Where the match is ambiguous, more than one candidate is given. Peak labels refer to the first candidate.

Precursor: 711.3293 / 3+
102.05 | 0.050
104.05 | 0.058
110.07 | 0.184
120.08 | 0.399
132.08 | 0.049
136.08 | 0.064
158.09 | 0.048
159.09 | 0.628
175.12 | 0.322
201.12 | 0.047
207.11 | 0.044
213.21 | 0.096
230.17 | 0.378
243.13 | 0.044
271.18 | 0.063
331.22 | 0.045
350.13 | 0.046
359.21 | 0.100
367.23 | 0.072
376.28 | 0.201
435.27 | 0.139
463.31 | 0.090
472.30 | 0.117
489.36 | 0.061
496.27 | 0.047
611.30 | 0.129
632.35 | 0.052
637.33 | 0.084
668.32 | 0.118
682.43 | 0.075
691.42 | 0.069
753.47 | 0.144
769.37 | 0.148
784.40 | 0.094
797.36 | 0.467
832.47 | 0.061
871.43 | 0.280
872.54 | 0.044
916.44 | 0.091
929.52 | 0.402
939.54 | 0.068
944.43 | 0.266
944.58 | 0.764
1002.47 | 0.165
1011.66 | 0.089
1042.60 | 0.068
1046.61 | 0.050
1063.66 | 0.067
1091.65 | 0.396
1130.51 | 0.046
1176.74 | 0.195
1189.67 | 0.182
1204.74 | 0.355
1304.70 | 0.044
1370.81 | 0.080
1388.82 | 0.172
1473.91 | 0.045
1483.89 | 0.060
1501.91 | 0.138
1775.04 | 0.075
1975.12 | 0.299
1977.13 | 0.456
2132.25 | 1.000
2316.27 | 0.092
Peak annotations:
159.09 imm W
797.36 b5
120.08 imm F
230.17 whole tag
175.12 y1
871.43 y7
944.43 b6
110.07 imm H
1002.47 y8
769.37 a5
435.27 y3
611.30 b3
668.32 b4
784.40 y6
916.44 a6
637.33 y5
367.23 b1
271.18 y2-NH3
104.05 imm M
102.05 imm E
158.09 y1-NH3
496.27 b2
1130.51 b7
350.13 int(FSD)
Putative peptide: (tmt)-HEDGEFWMSFSDFLR (confident, 99%)
Molecular formula: C95[13C]4H135N22[15N]O28S
Monoisotopic mass: 2130.9672 Da
Cleavages seen: 12 of 14
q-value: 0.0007
Protein match: Calpain-2 catalytic subunit (CAPN2, P17655)
Order not shown by the fragments: S11-D12, F13-L14

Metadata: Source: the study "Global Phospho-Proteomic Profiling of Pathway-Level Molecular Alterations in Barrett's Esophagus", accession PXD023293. The biological material was derived from Homo sapiens. Experimental condition: material: esophageal biopsy; multiplexed: Barrett's esophagus, paired adjacent normal and non-Barrett's control biopsies. The sample was digested using trypsin. Spectra from Q Exactive HF-X. Peaks come from MaxQuant's processed lists, in which most multiply charged fragments are given as 1+.